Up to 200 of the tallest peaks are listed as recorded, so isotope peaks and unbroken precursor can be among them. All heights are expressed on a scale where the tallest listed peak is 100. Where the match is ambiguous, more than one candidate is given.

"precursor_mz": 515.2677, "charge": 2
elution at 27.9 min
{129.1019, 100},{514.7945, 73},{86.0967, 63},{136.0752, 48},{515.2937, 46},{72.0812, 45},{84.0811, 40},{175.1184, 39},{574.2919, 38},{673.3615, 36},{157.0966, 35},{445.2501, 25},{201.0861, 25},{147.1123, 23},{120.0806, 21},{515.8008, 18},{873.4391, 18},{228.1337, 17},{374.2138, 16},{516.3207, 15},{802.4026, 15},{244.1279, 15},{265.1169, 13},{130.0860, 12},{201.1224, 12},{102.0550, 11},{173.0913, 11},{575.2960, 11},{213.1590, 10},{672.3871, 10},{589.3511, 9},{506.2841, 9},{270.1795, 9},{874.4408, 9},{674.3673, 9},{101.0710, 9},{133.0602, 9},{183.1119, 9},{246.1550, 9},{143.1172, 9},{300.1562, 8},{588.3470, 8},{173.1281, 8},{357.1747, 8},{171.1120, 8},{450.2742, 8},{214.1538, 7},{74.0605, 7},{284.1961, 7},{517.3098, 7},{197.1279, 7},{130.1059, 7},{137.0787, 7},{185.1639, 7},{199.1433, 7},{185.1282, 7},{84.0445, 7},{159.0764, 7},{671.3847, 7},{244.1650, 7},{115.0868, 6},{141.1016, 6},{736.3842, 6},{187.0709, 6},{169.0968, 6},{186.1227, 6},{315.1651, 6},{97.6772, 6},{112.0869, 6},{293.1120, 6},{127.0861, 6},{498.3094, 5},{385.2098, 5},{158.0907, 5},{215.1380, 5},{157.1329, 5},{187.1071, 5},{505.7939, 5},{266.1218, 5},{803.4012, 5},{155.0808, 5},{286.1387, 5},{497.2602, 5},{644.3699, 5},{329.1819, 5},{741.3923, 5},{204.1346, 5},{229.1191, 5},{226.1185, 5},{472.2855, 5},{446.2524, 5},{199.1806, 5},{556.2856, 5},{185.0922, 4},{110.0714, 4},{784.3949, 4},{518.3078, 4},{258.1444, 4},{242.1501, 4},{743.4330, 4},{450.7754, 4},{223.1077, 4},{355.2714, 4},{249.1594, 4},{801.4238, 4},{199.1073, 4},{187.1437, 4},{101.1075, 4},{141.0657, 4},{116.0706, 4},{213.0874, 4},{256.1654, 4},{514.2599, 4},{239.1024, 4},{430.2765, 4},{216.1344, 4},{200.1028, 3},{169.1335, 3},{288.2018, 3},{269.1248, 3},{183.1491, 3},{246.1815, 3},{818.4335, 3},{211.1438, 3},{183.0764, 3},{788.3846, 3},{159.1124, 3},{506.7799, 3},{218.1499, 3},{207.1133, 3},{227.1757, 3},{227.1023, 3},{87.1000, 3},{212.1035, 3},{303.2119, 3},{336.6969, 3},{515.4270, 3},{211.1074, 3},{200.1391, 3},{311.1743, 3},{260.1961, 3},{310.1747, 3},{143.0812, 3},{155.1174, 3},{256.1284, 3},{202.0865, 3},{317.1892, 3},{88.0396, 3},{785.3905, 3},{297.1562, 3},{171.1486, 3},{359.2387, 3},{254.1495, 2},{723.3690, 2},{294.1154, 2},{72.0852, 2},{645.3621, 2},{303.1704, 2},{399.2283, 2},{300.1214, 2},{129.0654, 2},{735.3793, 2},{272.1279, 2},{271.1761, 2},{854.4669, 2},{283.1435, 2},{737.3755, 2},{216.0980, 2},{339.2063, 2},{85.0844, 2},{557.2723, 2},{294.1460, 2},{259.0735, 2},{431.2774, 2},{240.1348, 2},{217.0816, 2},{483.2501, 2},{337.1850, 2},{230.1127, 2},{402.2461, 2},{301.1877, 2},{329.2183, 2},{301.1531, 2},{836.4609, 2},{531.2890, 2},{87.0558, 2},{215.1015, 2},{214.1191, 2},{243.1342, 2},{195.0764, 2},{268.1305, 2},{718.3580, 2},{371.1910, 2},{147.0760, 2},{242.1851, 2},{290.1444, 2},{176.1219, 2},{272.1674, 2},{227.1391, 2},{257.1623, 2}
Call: GVAEVEAGAAR
Assignment confidence: almost certain, 99%
Mods: none
Formula: C42H72N14O16
Theoretical neutral mass: 1028.5251 Da
Mass error: -4.1 ppm
Share of listed intensity explained: 32%
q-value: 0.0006
Neutral mass: 1028.521 Da
Stretches of unproven order: G1-V2
Peak annotations: 129.1019 a2; 72.0812 immonium V; 175.1184 y1; 574.2919 y6; 673.3615 y7; 157.0966 b2; 445.2501 y5; 873.4391 y9; 228.1337 b3; 374.2138 y4; 802.4026 y8; 102.0550 immonium E; 575.2960 y6 M+1; 874.4408 y9 M+1; 674.3673 y7 M+1; 246.1550 y2; 300.1562 internal VAE; 357.1747 b4; 130.1059 a2 M+1; 84.0445 immonium E-H2O; 112.0869 immonium R-NH3; 158.0907 y1-NH3; 803.4012 y8 M+1; 329.1819 a4; 446.2524 y5 M+1; 556.2856 y6-H2O; 200.1028 internal AGA; 200.1391 a3; 317.1892 y3; 337.1850 y7^2; 176.1219 y1 M+1

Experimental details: The enzyme used for digestion was trypsin. Acquisition details: instrument Q Exactive Plus, fragmentation HCD.